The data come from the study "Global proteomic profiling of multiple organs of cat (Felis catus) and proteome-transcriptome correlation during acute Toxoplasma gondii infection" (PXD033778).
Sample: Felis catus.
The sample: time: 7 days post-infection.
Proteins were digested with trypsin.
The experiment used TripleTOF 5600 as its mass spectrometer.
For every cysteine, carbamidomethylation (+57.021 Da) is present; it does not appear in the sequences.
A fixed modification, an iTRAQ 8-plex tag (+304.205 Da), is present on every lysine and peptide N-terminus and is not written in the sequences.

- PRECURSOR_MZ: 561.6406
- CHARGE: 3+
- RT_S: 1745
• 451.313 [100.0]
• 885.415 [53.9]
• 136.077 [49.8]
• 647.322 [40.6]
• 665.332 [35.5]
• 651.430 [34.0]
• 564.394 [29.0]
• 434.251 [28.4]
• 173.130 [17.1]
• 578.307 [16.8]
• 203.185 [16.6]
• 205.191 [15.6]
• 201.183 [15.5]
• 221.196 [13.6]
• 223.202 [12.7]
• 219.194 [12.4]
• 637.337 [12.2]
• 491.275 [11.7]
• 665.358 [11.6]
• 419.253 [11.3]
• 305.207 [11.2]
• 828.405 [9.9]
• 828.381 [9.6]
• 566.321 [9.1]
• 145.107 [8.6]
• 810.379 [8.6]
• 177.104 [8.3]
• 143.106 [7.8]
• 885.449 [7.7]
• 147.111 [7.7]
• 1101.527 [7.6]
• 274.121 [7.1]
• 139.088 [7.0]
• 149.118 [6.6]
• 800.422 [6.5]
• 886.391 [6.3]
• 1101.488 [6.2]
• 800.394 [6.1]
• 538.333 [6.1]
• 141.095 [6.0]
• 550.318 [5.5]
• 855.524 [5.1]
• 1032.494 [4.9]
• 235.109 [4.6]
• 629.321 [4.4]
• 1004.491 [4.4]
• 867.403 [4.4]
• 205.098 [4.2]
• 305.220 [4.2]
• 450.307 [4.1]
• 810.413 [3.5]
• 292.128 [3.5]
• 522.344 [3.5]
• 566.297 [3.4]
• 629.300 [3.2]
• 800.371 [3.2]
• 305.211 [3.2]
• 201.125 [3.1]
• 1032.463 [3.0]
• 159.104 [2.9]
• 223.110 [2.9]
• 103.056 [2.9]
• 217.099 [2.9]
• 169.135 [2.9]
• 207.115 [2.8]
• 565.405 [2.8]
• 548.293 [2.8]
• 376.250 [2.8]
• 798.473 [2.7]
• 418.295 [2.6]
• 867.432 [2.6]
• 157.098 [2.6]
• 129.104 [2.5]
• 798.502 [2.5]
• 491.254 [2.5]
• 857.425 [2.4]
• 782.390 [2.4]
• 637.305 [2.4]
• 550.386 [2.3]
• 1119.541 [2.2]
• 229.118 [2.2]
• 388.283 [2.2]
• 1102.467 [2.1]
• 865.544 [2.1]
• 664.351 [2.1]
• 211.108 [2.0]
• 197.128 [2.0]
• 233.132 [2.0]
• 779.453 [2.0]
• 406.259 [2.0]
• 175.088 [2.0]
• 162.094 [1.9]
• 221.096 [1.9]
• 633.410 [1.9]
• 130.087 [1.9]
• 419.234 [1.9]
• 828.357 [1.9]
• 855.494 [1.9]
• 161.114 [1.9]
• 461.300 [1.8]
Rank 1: EGSSYGFSLK (confidence 99%)
Mass error: -8.1 ppm | Intensity explained: 60% | Cleavages seen: 9 of 9
Interpreted peaks:
mz,ion
451.313,y1
885.415,b6
136.077,immonium Y
647.322,b4-H2O
665.332,b4
651.430,y3
564.394,y2
434.251,b1
173.130,internal-SL-CO
578.307,b3
491.275,b2
419.253,y5-H2O^2+
828.405,b5
810.379,b5-H2O
177.104,internal-GF-CO
1101.527,b8-H2O
550.318,a3
855.524,y5
1032.494,b7
235.109,internal-FS
1004.491,a7
867.403,b6-H2O
205.098,internal-GF
292.128,internal-GFS
305.211,whole tag
201.125,internal-SL
798.502,y4
857.425,a6
1119.541,b8
406.259,a1